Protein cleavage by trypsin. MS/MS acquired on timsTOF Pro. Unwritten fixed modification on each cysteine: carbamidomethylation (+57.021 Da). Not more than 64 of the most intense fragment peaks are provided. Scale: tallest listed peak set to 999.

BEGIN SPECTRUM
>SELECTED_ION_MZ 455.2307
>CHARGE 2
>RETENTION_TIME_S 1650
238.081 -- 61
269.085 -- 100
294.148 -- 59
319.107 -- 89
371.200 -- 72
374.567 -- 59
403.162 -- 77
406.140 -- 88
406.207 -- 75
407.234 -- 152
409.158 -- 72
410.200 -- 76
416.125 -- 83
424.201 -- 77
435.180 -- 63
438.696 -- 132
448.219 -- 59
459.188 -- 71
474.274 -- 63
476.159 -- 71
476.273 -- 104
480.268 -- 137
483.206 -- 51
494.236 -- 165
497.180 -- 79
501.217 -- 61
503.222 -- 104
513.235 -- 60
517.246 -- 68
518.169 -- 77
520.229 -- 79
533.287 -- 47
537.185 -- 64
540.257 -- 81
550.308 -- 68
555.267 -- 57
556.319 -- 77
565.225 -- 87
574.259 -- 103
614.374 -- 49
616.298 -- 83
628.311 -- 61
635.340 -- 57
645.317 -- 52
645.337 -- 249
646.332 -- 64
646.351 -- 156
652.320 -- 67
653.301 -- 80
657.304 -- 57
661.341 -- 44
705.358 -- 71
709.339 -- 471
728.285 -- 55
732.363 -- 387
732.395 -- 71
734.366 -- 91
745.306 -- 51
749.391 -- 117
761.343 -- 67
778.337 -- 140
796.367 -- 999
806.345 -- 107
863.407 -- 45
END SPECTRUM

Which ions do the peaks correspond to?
{"y7": 796.37, "y6": 709.34, "y6-CH4SO": 645.34, "y3": 407.23, "b5": 503.22, "y5": 652.32, "y4-CH4SO": 474.27, "y2": 294.15}

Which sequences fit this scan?
LSGNMIM(ox)K [confident, 98%]

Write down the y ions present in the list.
y2, y3, y5, y6 and y7.